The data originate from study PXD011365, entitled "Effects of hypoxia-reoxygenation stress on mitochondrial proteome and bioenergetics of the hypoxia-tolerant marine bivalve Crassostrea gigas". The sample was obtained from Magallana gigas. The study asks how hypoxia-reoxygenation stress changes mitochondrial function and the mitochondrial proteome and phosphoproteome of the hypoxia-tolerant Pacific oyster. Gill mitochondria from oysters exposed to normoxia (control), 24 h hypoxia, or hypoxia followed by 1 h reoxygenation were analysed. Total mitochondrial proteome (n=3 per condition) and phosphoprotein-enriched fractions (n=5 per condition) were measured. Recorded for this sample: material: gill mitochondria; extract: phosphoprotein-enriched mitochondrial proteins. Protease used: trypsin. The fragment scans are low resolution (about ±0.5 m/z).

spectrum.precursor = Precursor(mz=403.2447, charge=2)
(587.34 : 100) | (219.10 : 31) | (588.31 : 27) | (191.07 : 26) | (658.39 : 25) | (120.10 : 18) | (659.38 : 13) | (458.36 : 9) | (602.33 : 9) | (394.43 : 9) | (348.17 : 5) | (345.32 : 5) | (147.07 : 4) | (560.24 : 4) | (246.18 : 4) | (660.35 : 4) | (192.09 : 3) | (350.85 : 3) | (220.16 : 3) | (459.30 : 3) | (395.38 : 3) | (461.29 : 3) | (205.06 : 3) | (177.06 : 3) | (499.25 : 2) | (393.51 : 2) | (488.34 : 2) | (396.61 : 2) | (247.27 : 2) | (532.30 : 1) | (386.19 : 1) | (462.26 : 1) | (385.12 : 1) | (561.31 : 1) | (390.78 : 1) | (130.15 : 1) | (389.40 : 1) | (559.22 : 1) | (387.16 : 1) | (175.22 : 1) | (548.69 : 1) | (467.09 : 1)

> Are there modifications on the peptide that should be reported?
No, there is none to report.

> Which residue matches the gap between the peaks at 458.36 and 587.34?
The distance between the peaks is 128.98, which fits the residue mass of glutamate (E), 129.04.

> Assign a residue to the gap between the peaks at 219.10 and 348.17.
The distance between the peaks is 129.07, which fits the residue mass of glutamate (E), 129.04.

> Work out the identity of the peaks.
- 147.07: y1 +K
- 246.18: y2 +V
- 345.32: y3 +V
- 458.36: y4 +L
- 587.34: y5 +E
- 658.39: y6 +A
- 219.10: b2 +FA
- 348.17: b3 +E
- 461.29: b4 +L
- 560.24: b5 +V
- 659.38: b6 +V
- 191.07: a2
- 394.43: precursor-H2O^2+
- 459.30: y4 13C
- 561.31: b5 13C
- 588.31: y5 13C
- 660.35: b6 13C

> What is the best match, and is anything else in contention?
1. FAELVVK (99%)

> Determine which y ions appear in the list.
y1, y2, y3, y4, y5 and y6.

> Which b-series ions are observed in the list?
b2, b3, b4, b5 and b6.

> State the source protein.
10-formyltetrahydrofolate dehydrogenase (A0A8W8LWV5), residues 607 to 613.